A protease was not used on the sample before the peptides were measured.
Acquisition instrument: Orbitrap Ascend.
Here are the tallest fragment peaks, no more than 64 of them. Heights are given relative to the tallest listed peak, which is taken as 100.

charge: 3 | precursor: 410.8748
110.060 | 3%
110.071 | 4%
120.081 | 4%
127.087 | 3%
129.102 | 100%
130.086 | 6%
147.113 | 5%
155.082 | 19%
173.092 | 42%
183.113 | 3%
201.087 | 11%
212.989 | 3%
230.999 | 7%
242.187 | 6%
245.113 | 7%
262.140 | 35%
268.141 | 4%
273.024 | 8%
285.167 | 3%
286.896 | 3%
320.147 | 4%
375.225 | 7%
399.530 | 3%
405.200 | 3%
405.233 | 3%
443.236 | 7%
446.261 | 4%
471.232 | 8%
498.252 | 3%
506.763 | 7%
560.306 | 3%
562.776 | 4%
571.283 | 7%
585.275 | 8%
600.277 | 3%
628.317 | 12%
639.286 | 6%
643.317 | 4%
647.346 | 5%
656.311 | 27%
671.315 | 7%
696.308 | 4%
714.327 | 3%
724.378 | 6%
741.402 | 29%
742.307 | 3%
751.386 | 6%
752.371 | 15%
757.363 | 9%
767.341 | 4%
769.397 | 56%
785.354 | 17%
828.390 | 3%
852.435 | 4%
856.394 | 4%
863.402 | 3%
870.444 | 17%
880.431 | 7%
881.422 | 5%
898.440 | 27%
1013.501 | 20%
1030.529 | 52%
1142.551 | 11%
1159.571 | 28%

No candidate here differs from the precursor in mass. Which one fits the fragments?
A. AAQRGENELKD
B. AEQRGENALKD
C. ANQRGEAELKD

Final answer: B, AEQRGENALKD. Matches (b and y ions) = 4 for A, 10 for B and 5 for C.

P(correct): 99%
Peak labels:
1030.53,y9
173.09,a2
262.14,y2
1159.57,y10
1013.50,y9-17
785.35,b7
1142.55,y10-17
201.09,b2
757.36,a7
471.23,internal EQRG
375.23,y3
671.32,b6
245.11,y2-17
571.28,y10-18^2
506.76,y9-18^2
643.32,a6
856.39,b8
446.26,y4
767.34,b7-18
405.20,parent-17^3
560.31,y5